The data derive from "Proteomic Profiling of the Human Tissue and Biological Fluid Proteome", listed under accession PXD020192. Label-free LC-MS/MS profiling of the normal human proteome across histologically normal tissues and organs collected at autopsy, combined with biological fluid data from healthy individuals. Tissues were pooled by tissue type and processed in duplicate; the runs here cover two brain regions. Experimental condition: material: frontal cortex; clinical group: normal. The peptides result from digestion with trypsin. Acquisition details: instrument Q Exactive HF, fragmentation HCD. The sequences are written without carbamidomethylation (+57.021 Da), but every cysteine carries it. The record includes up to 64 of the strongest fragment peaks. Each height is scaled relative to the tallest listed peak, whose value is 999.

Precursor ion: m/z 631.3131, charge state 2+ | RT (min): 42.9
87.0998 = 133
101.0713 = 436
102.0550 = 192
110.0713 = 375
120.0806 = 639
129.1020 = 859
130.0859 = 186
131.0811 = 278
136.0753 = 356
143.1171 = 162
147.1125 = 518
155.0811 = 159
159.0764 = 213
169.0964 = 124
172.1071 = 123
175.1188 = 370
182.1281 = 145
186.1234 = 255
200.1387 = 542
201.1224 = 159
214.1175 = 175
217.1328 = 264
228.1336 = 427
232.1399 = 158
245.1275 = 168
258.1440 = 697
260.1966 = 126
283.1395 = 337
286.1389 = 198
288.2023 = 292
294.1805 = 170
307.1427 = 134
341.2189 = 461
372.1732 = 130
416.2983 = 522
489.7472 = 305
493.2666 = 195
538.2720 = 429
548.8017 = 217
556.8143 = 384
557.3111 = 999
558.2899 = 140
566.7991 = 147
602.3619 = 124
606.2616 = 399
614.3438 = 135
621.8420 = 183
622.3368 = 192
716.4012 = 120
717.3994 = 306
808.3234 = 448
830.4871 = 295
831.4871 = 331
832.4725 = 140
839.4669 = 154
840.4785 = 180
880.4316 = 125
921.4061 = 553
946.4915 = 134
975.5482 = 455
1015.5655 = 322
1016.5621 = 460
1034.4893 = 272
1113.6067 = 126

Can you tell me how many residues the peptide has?
Length: 11 residues.

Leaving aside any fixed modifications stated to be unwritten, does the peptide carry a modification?
Nope.

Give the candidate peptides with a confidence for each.
1. NLLLSDSPSCR (confidence 99%)

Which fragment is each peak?
175.1188 [y(1)]; 200.1387 [a(2)]; 228.1336 [b(2)]; 341.2189 [b(3)]; 606.2616 [y(5)]; 808.3234 [y(7)]; 921.4061 [y(8)]; 1034.4893 [y(9)]

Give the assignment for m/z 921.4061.
m/z 921.4061 = y(8); the last 8 residues (LSDSPSCR), charge 1+.

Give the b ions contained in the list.
b2 and b3.